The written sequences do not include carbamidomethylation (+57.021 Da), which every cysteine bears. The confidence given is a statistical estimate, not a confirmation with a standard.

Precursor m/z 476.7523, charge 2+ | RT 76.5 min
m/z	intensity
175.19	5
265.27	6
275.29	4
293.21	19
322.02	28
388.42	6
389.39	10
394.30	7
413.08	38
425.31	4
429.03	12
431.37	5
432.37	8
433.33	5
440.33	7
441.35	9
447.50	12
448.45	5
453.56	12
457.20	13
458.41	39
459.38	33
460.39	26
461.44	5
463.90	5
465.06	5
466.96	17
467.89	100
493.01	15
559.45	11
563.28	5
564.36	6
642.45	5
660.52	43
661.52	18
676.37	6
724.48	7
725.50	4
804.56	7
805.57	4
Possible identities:
1) M(ox)VM(ox)VANKK (firm, 98%)
Modified residues: oxidation on M1 and oxidation on M3
Chemical formula: C39H73N11O12S2
Backbone bonds with an ion: 4 of 7
Precursor neutral mass: 951.490 Da
Assignments:
y2 275.29
y3 389.39
y4 460.39
y5 559.45
b3 394.30
b5 564.36
parent-18^2 467.89
y4 iso1 461.44

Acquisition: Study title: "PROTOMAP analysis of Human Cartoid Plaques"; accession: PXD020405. Source organism: Homo sapiens. The sample: material: carotid atherosclerotic plaque tissue; clinical group: carotid atherosclerosis; method: SDS-PAGE in-gel tryptic digest, label-free LC-MS/MS; fraction: gel band 17. Cleavage enzyme: trypsin. Precursor fragmentation: CID. Fragments were measured at unit resolution, so match them within 0.5 m/z.